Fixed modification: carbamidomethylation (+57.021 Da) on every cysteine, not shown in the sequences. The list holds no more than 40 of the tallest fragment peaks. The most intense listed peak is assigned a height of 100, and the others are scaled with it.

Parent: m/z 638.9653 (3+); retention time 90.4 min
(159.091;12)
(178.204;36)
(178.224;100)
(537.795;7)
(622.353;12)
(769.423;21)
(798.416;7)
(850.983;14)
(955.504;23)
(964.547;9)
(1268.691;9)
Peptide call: DCGNEAAK[GG]WFTNFLK
Confidence: probable
Modifications: a diglycine remnant of ubiquitin on K8
Molecular formula: C85H123N23O26S
Precursor error: +0.5 ppm
Protein: Mitochondrial amidoxime reducing component 2 (MTARC2, Q969Z3)
Position in protein: 159-173
Protein's organism: Homo sapiens
Observed mass: 1913.874 Da
Order taken from the database: D1-A6, A7-K8, T11-K15
Peak identities: y5 at 622.353 | y6 at 769.423 | y7 at 955.504 | y9 at 1268.691 | Imm-W at 159.091

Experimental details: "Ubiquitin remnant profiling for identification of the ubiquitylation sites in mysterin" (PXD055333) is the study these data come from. In terms of species, the sample is from Homo sapiens. Sample details: strain: HEK293T; material: cells; genotype: mysterin RING finger and ATPase mutant (H4014N/K2426A/K2775A) overexpression; extract: K-ε-GG ubiquitin remnant peptide enrichment. Enzyme used for proteolysis: trypsin. The peptide ions were fragmented by HCD; the mass spectrometer was Orbitrap Fusion Lumos.